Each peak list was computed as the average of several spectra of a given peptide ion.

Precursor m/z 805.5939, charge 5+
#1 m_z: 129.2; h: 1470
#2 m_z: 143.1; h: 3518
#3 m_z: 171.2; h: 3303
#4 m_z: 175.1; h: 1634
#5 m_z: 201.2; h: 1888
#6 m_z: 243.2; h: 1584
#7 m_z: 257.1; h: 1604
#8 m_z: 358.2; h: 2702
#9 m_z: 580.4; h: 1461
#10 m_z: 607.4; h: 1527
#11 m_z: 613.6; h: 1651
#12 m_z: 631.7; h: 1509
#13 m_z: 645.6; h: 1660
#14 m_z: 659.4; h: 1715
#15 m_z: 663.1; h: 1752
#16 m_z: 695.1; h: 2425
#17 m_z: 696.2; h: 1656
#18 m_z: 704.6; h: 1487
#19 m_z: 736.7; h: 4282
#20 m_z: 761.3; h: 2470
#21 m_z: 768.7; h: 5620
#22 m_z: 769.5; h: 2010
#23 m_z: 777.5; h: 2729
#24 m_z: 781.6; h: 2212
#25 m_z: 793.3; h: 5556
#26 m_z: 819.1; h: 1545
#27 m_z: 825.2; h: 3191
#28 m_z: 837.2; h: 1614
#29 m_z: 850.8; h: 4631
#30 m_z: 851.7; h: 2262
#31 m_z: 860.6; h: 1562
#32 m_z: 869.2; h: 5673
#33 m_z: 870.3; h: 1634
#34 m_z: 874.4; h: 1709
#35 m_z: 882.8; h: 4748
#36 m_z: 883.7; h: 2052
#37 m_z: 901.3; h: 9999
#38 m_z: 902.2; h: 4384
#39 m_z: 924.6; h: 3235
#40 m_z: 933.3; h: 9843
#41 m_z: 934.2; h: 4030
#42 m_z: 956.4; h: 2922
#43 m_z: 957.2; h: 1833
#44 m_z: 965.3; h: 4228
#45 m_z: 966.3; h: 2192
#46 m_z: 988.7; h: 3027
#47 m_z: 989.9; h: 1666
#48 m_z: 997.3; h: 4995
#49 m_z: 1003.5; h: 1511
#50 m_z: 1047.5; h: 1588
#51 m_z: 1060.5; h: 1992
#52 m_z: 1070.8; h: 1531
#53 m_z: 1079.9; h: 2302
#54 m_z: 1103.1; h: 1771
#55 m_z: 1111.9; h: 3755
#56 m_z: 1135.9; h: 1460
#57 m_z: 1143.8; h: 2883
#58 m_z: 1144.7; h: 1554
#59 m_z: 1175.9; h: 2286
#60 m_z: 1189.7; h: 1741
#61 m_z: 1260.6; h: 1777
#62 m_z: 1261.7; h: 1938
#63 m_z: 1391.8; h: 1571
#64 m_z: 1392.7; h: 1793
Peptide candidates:
#1 VAMATFRPEGWEGEIEDLQTDIFVM(+15.99)NVERPPM(+15.99)RK (0.90)
PTMs: oxidation on M25 and oxidation on M32
Calculated monoisotopic mass: 4022.9329 Da
Explained intensity: 30%
Order not shown by the fragments: V1-A2, M3-R7, W11-E14, E16-L18, M25-K34
Fragment annotation:
  645.6 y10^2+
  695.1 y11^2+
  768.7 y12^2+
  825.2 y13^2+
  882.8 y14^2+
  933.3 y15^2+
  997.3 y16^2+
  1175.9 y19^2+
  171.2 b2
  777.5 b7
  874.4 b8
  1003.5 b9
  1060.5 b10
  781.6 b14^2+
  143.1 a2

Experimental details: The sample under study is from Zea mays. Precursors were fragmented using HCD. Fragment masses are of low resolution, good to about 0.5 m/z.